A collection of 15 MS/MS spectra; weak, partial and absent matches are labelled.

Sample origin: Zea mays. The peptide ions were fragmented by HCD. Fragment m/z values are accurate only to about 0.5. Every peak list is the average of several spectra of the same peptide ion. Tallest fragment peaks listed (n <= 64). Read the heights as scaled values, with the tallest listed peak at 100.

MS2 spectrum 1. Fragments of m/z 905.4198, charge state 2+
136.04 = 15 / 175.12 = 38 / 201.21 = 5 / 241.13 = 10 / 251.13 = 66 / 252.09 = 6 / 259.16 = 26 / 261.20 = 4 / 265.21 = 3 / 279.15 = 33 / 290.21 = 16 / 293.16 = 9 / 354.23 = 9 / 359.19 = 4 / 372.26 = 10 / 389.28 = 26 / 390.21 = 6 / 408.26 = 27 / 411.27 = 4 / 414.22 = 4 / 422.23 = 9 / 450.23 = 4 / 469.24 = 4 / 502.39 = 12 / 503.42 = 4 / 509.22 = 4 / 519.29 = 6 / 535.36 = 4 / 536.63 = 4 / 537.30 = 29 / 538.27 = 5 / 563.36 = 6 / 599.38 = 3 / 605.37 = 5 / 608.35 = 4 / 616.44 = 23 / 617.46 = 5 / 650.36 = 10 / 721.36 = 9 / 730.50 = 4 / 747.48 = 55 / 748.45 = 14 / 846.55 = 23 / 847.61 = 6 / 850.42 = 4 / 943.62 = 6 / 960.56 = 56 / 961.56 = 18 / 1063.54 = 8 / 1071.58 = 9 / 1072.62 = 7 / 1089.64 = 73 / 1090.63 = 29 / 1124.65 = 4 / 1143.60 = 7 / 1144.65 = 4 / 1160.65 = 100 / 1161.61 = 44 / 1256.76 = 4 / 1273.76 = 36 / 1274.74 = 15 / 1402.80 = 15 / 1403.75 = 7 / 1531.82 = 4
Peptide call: DYEELAENVMNIVDR (prob. 0.99)
Intensity explained: 86%
Labelled peaks:
m/z 175.12: y1
m/z 290.21: y2
m/z 389.28: y3
m/z 502.39: y4
m/z 616.44: y5
m/z 747.48: y6
m/z 846.55: y7
m/z 960.56: y8
m/z 1089.64: y9
m/z 1160.65: y10
m/z 1273.76: y11
m/z 1402.80: y12
m/z 1531.82: y13
m/z 279.15: b2
m/z 408.26: b3
m/z 537.30: b4
m/z 650.36: b5
m/z 721.36: b6
m/z 850.42: b7
m/z 1063.54: b9
m/z 372.26: y3-NH3
m/z 599.38: y5-NH3
m/z 730.50: y6-NH3
m/z 943.62: y8-NH3
m/z 1071.58: y9-H2O
m/z 1143.60: y10-NH3
m/z 1256.76: y11-NH3
m/z 261.20: b2-H2O
m/z 519.29: b4-H2O
m/z 251.13: a2
m/z 509.22: a4
m/z 136.04: Y immonium
m/z 503.42: y4 iso1
m/z 538.27: b4 iso1
m/z 617.46: y5 iso1
m/z 748.45: y6 iso1
m/z 847.61: y7 iso1
m/z 961.56: y8 iso1
m/z 1090.63: y9 iso1
m/z 1144.65: y10-NH3 iso1
m/z 1161.61: y10 iso1
m/z 1274.74: y11 iso1

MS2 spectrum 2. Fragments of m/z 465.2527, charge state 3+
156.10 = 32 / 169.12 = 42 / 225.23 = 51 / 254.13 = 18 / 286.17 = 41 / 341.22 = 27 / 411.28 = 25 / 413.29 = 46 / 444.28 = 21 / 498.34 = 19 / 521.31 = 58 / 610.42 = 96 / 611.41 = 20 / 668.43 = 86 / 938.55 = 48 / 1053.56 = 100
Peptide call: AAVVDLSAGAAPSHK (prob. 0.90)
Intensity explained: 54%
Labelled peaks:
m/z 610.42: y6
m/z 413.29: y9^2
m/z 938.55: y10
m/z 1053.56: y11
m/z 341.22: b4
m/z 521.31: y5-H2O
m/z 611.41: y6 iso1

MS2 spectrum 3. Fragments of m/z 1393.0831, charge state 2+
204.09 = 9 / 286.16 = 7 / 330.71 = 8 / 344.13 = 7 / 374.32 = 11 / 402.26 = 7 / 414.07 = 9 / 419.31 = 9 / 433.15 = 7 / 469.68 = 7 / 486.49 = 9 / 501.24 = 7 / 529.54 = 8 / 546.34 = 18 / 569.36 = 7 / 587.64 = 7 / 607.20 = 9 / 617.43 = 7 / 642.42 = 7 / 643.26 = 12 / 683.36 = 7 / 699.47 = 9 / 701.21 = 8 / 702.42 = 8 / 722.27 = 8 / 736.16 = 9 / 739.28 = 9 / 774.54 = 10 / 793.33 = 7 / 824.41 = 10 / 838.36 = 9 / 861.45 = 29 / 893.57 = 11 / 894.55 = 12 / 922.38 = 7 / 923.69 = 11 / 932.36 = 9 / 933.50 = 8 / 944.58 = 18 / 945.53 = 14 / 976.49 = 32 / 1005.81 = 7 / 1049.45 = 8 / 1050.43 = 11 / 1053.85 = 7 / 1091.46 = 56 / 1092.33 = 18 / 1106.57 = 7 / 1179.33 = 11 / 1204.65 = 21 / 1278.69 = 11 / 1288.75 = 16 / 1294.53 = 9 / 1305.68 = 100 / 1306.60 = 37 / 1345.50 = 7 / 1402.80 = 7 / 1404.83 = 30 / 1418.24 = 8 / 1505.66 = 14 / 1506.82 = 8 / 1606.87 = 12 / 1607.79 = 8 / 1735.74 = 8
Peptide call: DSTDMGEGEQETTVTIDDSNNGDNLK (prob. 0.99)
Intensity explained: 62%
Labelled peaks:
m/z 374.32: y3
m/z 546.34: y5
m/z 774.54: y7
m/z 861.45: y8
m/z 976.49: y9
m/z 1091.46: y10
m/z 1204.65: y11
m/z 1305.68: y12
m/z 1404.83: y13
m/z 1505.66: y14
m/z 1606.87: y15
m/z 1735.74: y16
m/z 932.36: y17^2
m/z 419.31: b4
m/z 607.20: b6
m/z 736.16: b7
m/z 793.33: b8
m/z 922.38: b9
m/z 1050.43: b10
m/z 1179.33: b11
m/z 642.42: y6-H2O
m/z 923.69: y17-H2O^2
m/z 286.16: b3-H2O
m/z 402.26: b4-NH3
m/z 1092.33: y10 iso1
m/z 1306.60: y12 iso1
m/z 1506.82: y14 iso1
m/z 1607.79: y15 iso1

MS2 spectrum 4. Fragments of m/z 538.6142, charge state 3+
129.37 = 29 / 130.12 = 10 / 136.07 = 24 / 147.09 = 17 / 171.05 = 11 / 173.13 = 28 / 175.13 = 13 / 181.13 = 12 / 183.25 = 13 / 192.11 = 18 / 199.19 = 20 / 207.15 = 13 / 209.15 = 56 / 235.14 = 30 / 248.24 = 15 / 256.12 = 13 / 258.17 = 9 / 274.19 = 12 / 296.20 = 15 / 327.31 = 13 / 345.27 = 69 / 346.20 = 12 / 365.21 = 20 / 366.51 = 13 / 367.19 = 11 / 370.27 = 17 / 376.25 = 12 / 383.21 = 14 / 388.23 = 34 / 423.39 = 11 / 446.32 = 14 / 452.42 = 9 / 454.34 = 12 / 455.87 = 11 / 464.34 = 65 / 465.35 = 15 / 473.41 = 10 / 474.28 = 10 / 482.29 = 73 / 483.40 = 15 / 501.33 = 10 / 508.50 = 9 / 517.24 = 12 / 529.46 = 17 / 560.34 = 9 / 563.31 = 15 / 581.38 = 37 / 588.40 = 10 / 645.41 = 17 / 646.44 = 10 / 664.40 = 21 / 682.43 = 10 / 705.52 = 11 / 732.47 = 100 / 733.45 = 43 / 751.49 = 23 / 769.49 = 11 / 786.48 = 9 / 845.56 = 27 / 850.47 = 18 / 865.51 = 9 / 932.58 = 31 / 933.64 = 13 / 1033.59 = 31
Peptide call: AHSSVVTSISYHPTK (prob. 0.99)
Intensity explained: 63%
Labelled peaks:
m/z 147.09: y1
m/z 248.24: y2
m/z 345.27: y3
m/z 173.13: y3^2
m/z 645.41: y5
m/z 732.47: y6
m/z 845.56: y7
m/z 423.39: y7^2
m/z 932.58: y8
m/z 1033.59: y9
m/z 517.24: y9^2
m/z 209.15: b2
m/z 296.20: b3
m/z 383.21: b4
m/z 581.38: b6
m/z 682.43: b7
m/z 769.49: b8
m/z 365.21: b4-H2O
m/z 563.31: b6-H2O
m/z 664.40: b7-H2O
m/z 376.25: b8-H2O^2
m/z 181.13: a2
m/z 454.34: a5
m/z 192.11: b4^2 or b2-NH3
m/z 464.34: y4-H2O or b5-H2O
m/z 482.29: y4 or b5
m/z 136.07: Y immonium
m/z 733.45: y6 iso1
m/z 933.64: y8 iso1

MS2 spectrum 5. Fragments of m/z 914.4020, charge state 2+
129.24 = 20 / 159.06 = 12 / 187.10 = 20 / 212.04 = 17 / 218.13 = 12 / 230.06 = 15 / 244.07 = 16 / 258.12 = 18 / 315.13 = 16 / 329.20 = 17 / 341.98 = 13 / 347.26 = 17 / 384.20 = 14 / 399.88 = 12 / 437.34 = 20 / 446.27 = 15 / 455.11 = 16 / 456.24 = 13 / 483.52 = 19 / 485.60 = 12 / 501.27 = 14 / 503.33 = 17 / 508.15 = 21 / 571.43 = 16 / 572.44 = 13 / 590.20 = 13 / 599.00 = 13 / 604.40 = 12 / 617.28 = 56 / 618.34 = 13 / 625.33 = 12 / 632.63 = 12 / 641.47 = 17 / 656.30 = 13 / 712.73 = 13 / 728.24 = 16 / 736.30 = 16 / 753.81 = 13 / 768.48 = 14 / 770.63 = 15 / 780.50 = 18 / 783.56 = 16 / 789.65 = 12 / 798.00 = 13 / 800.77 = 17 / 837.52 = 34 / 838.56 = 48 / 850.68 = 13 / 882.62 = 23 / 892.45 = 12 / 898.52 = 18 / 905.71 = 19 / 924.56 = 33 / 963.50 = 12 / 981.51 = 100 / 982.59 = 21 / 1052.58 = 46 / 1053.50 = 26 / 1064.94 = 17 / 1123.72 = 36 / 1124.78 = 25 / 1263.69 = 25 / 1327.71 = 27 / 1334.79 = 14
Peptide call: AWN(deam)GAGM(ox)AAGSGYGGGVEAK (prob. 0.99)
Intensity explained: 47%
Labelled peaks:
m/z 218.13: y2
m/z 347.26: y3
m/z 446.27: y4
m/z 503.33: y5
m/z 617.28: y7
m/z 780.50: y8
m/z 837.52: y9
m/z 924.56: y10
m/z 981.51: y11
m/z 1052.58: y12
m/z 1123.72: y13
m/z 1327.71: y15
m/z 258.12: b2
m/z 501.27: b5
m/z 129.24: y1-H2O
m/z 963.50: y11-H2O or a11
m/z 905.71: parent-H2O^2
m/z 159.06: W immonium
m/z 618.34: y7 iso1
m/z 982.59: y11 iso1
m/z 1053.50: y12 iso1
m/z 1124.78: y13 iso1

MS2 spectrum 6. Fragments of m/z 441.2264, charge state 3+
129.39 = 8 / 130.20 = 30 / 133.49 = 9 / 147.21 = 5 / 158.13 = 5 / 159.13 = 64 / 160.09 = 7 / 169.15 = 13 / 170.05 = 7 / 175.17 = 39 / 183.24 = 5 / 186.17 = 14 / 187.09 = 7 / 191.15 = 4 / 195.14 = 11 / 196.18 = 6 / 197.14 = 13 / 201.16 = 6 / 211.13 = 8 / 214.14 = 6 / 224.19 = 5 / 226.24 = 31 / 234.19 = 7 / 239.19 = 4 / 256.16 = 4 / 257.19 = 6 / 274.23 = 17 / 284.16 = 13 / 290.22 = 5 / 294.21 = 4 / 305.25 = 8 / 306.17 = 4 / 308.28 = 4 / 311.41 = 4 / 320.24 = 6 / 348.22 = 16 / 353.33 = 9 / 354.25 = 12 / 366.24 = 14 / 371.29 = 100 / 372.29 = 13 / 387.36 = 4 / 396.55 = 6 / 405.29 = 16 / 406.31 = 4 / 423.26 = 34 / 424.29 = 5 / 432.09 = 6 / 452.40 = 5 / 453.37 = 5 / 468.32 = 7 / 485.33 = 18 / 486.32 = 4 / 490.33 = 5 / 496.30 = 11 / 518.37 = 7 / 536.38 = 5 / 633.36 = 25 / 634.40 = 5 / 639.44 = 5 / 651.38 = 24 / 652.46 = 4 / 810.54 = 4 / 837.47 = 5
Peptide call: EVHGLDWNPVR (prob. 0.99)
Intensity explained: 63%
Labelled peaks:
m/z 175.17: y1
m/z 274.23: y2
m/z 371.29: y3
m/z 186.17: y3^2
m/z 485.33: y4
m/z 366.24: b3
m/z 423.26: b4
m/z 536.38: b5
m/z 651.38: b6
m/z 837.47: b7
m/z 158.13: y1-NH3
m/z 257.19: y2-NH3
m/z 353.33: y3-H2O
m/z 354.25: y3-NH3
m/z 468.32: y4-NH3
m/z 211.13: b2-H2O
m/z 348.22: b3-H2O
m/z 405.29: b4-H2O
m/z 518.37: b5-H2O
m/z 633.36: b6-H2O
m/z 201.16: a2
m/z 159.13: W immonium
m/z 372.29: y3 iso1
m/z 406.31: b4-H2O iso1
m/z 424.29: b4 iso1
m/z 486.32: y4 iso1
m/z 634.40: b6-H2O iso1
m/z 652.46: b6 iso1

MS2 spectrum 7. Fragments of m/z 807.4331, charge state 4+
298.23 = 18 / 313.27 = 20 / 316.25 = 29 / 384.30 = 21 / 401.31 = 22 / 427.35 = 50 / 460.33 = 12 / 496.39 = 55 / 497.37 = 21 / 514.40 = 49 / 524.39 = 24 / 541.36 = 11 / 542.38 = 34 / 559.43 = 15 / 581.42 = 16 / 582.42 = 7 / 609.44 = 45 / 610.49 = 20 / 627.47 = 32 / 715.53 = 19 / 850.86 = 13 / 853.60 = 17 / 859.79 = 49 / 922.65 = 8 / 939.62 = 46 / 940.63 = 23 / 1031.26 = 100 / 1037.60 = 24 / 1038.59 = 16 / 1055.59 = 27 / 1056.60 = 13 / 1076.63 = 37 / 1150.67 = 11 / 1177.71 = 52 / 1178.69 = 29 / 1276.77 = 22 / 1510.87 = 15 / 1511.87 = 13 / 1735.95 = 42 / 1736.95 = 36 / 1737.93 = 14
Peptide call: EEGIIPLTDSLPIIPQSFVTHSHQVEALR (prob. 0.90)
Intensity explained: 54%
Labelled peaks:
m/z 715.53: y6
m/z 939.62: y8
m/z 1076.63: y9
m/z 1177.71: y10
m/z 1276.77: y11
m/z 1510.87: y13
m/z 1735.95: y15
m/z 316.25: b3
m/z 542.38: b5
m/z 853.60: b8
m/z 1055.59: b10
m/z 922.65: y8-NH3
m/z 298.23: b3-H2O
m/z 524.39: b5-H2O
m/z 1037.60: b10-H2O
m/z 1150.67: b11-H2O
m/z 401.31: a4
m/z 514.40: a5
m/z 541.36: y14-H2O^3 or y14-NH3^3
m/z 1038.59: b10-H2O iso1
m/z 1056.60: b10 iso1
m/z 1178.69: y10 iso1
m/z 1511.87: y13 iso1
m/z 1736.95: y15 iso1

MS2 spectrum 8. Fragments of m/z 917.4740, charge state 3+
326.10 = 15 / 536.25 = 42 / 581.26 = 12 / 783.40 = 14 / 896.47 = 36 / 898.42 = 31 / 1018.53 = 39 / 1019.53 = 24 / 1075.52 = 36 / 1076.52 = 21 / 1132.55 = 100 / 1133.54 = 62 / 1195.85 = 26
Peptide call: AAAFPPDLLPYFDSLGGPEVLYELR (prob. 0.90)
Intensity explained: 78%
Labelled peaks:
m/z 1018.53: y8
m/z 1075.52: y9
m/z 1132.55: y10
m/z 1195.85: y21^2
m/z 783.40: b8
m/z 896.47: b9
m/z 1019.53: y8 iso1
m/z 1076.52: y9 iso1
m/z 1133.54: y10 iso1

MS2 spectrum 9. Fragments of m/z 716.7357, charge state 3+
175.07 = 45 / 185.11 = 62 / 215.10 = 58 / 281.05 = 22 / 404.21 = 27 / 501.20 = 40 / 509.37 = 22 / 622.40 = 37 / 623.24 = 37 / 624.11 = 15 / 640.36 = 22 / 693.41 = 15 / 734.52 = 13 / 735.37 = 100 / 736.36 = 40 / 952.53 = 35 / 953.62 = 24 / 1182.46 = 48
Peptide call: AIVHTKPPNLNDIFLATQR (prob. 0.60)
Labelled peaks:
m/z 175.07: y1
m/z 404.21: y3
m/z 735.37: y6
m/z 693.41: y18^3
m/z 185.11: b2
m/z 622.40: y16^3 or a6
m/z 736.36: y6 iso1

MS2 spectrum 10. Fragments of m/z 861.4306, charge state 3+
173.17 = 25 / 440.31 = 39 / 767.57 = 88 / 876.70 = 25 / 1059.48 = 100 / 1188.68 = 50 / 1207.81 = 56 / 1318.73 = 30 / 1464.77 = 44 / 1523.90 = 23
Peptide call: APSIVIVDGHEFEEYEEPPVLGR (prob. 0.90)
Intensity explained: 89%
Labelled peaks:
m/z 173.17: y3^2
m/z 767.57: y7
m/z 1059.48: y9
m/z 1188.68: y10
m/z 1464.77: y12
m/z 1207.81: y21^2
m/z 1523.90: b14
m/z 440.31: a5

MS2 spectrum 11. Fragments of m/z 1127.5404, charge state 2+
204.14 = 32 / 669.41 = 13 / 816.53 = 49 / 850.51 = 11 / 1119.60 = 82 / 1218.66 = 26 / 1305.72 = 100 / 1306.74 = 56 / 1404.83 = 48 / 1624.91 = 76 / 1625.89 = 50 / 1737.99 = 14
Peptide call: ESNWIGYVSVSTDAAAAATGQR (prob. 0.90)
Intensity explained: 94%
Labelled peaks:
m/z 816.53: y9
m/z 1119.60: y12
m/z 1218.66: y13
m/z 1305.72: y14
m/z 1404.83: y15
m/z 1624.91: y17
m/z 1737.99: y18
m/z 850.51: b7
m/z 669.41: b6-H2O
m/z 1306.74: y14 iso1
m/z 1625.89: y17 iso1

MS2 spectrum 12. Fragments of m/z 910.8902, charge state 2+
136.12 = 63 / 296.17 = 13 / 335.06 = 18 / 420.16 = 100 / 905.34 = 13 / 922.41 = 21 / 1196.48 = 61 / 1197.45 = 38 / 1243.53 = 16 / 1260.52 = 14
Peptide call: FADYQC(cam)NNAM(ox)GLWSK (prob. 0.60)
Labelled peaks:
m/z 420.16: y3
m/z 922.41: y8
m/z 1196.48: y10
m/z 905.34: y8-NH3
m/z 1260.52: a11
m/z 136.12: Y immonium
m/z 1197.45: y10 iso1

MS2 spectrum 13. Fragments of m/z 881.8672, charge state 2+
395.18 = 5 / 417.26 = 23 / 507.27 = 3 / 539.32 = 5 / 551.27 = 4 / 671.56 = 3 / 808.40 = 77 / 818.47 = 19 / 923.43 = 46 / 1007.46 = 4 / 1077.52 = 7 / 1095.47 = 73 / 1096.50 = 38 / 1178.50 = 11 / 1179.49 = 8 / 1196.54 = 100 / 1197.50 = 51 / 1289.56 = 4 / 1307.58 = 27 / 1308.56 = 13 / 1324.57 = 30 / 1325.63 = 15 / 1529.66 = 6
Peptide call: AYGFQTATDAC(cam)C(cam)GQGR (prob. 0.90)
Intensity explained: 91%
Labelled peaks:
m/z 417.26: y4
m/z 808.40: y7
m/z 923.43: y8
m/z 1095.47: y10
m/z 1196.54: y11
m/z 1324.57: y12
m/z 1007.46: y9-NH3
m/z 1077.52: y10-H2O
m/z 1178.50: y11-H2O
m/z 1307.58: y12-NH3
m/z 539.32: a5
m/z 1096.50: y10 iso1
m/z 1197.50: y11 iso1
m/z 1308.56: y12-NH3 iso1
m/z 1325.63: y12 iso1

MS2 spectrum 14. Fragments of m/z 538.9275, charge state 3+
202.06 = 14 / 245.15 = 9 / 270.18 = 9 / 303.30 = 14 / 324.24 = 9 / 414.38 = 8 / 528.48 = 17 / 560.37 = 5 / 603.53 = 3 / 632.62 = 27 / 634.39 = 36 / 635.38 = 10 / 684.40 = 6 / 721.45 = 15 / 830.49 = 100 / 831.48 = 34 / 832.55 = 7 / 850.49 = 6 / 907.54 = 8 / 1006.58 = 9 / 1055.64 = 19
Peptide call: AM(ox)DEPPKPVSDEGVK (prob. 0.90)
Intensity explained: 74%
Labelled peaks:
m/z 303.30: y3
m/z 634.39: y6
m/z 830.49: y8
m/z 1055.64: y10
m/z 528.48: y10^2
m/z 560.37: b5
m/z 414.38: y4-H2O
m/z 632.62: y12-H2O^2
m/z 635.38: y6 iso1
m/z 831.48: y8 iso1

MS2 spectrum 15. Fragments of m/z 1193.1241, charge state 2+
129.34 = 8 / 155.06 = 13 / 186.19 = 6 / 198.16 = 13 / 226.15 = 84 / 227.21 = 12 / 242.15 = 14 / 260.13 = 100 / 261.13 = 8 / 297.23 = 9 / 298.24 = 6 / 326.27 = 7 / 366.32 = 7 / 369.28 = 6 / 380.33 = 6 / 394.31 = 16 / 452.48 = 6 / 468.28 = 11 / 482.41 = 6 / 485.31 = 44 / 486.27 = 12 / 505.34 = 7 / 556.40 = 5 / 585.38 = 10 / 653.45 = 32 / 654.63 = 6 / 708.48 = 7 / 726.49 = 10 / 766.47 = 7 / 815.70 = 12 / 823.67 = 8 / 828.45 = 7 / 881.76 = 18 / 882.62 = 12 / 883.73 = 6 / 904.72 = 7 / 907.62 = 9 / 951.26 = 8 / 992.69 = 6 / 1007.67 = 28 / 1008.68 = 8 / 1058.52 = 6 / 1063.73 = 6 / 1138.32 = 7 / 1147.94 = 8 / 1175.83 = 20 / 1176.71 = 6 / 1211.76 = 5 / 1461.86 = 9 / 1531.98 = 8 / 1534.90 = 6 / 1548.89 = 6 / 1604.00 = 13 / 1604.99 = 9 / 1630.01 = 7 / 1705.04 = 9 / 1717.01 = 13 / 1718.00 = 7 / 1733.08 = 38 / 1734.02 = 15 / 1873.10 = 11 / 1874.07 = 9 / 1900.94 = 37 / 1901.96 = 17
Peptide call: ALSPLLQQRPAPTTEEPAPQPGS (prob. 0.90)
Intensity explained: 54%
Labelled peaks:
m/z 260.13: y3
m/z 485.31: y5
m/z 556.40: y6
m/z 653.45: y7
m/z 1534.90: y15
m/z 369.28: b4
m/z 482.41: b5
m/z 1007.67: b9
m/z 1175.83: b11
m/z 1604.00: b15
m/z 1733.08: b16
m/z 1900.94: b18
m/z 951.26: b18^2
m/z 1063.73: b20^2
m/z 242.15: y3-H2O
m/z 468.28: y5-NH3
m/z 823.67: a8
m/z 1705.04: a16
m/z 1873.10: a18
m/z 486.27: y5 iso1
m/z 654.63: y7 iso1
m/z 1008.68: b9 iso1
m/z 1176.71: b11 iso1
m/z 1604.99: b15 iso1
m/z 1734.02: b16 iso1
m/z 1901.96: b18 iso1